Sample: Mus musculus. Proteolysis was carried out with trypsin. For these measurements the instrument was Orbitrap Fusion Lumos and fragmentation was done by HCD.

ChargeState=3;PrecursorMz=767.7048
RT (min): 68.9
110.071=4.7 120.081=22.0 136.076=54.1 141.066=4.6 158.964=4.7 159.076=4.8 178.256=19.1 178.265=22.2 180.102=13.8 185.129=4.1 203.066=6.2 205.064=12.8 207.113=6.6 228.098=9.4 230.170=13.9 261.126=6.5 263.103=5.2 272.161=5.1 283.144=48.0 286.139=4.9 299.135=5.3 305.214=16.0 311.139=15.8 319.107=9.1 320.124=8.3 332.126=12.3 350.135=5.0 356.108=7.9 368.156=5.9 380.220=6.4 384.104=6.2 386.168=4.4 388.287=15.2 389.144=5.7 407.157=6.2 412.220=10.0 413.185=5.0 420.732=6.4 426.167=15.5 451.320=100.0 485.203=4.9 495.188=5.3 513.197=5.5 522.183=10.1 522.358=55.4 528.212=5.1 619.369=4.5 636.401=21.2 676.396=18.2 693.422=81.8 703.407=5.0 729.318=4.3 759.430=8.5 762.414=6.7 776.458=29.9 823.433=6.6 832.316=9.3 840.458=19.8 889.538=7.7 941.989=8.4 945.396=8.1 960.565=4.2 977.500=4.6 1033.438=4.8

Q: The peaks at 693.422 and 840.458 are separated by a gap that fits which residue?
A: The difference is 147.036, which corresponds to methionine (M) with oxidation, residue mass 147.035.

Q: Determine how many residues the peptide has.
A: Residue count: 19.

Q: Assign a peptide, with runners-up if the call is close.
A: YFDSFGDLSSASAIM(ox)GNAK(tmtpro)
Match confidence: 99%

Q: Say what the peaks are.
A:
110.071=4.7[?] 120.081=22.0[imm(F)] 136.076=54.1[imm(Y)] 141.066=4.6[internal SA-H2O] 158.964=4.7[?] 159.076=4.8[internal SA] 178.256=19.1[?] 178.265=22.2[?] 180.102=13.8[?] 185.129=4.1[internal AI] 203.066=6.2[internal DS] 205.064=12.8[internal M(ox)G] 207.113=6.6[?] 228.098=9.4[?] 230.170=13.9[?] 261.126=6.5[internal IM(ox)] 263.103=5.2[internal FD] 272.161=5.1[internal SAI] 283.144=48.0[a2+] 286.139=4.9[internal GDL] 299.135=5.3[?] 305.214=16.0[whole tag] 311.139=15.8[b2+] 319.107=9.1[internal M(ox)GN] 320.124=8.3[internal FGD] 332.126=12.3[internal FDS-H2O] 350.135=5.0[internal FDS] 356.108=7.9[?] 368.156=5.9[?] 380.220=6.4[?] 384.104=6.2[?] 386.168=4.4[?] 388.287=15.2[?] 389.144=5.7[?] 407.157=6.2[internal DSFG] 412.220=10.0[y5-NH3++] 413.185=5.0[?] 420.732=6.4[y5++] 426.167=15.5[b3+] 451.320=100.0[y1+] 485.203=4.9[a4+] 495.188=5.3[b4-H2O+] 513.197=5.5[b4+] 522.183=10.1[?] 522.358=55.4[y2+] 528.212=5.1[?] 619.369=4.5[y3-NH3+] 636.401=21.2[y3+] 676.396=18.2[y4-NH3+] 693.422=81.8[y4+] 703.407=5.0[?] 729.318=4.3[?] 759.430=8.5[?] 762.414=6.7[?] 776.458=29.9[y5-CH4SO+] 823.433=6.6[y5-NH3+] 832.316=9.3[b7+] 840.458=19.8[y5+] 889.538=7.7[y6-CH4SO+] 941.989=8.4[?] 945.396=8.1[b8+] 960.565=4.2[?] 977.500=4.6[?] 1033.438=4.8[?]